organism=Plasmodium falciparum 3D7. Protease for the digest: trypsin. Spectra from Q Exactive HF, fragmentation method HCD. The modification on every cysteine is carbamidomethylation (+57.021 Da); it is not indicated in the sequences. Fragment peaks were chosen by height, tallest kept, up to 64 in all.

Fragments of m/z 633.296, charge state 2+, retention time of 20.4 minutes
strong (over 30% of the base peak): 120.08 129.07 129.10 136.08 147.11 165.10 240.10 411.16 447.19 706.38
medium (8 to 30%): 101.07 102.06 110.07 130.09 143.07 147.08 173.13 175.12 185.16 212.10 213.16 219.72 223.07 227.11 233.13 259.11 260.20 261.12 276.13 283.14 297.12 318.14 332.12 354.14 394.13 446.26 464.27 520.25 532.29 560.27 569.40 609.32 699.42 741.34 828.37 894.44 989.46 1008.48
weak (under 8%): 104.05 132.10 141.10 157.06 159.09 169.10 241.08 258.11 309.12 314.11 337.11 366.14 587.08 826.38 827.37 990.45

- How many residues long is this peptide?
  A total of 12 residues.

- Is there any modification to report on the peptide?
  None.

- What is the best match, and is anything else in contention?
  EQGGGMPYGEIK
Est. probability: 99%

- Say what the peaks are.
  immonium Q: 101.07
a1: 102.06
immonium M: 104.05
y1-H2O: 129.10
y1-NH3: 130.09
immonium Y: 136.08
y1: 147.11
b2-H2O: 240.10
b2-NH3: 241.08
b2: 258.11
y2: 260.20
b3-H2O: 297.12
internal-PYG: 318.14
b4-H2O: 354.14
b5-H2O: 411.16
y4: 446.26
internal-PYGE: 447.19
internal-PYGEI: 560.27
y5: 609.32
y6: 706.38
y8: 894.44
y10: 1008.48

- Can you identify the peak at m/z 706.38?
  m/z 706.38 is assigned as y6, that is, the last 6 residues (PYGEIK), charge 1+.

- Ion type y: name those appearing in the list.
  y1, y2, y4, y5, y6, y8 and y10.

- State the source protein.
  Superoxide dismutase [Fe] (PF3D7_0623500, C6KT71), residues 154 to 165.

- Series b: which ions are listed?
  b2.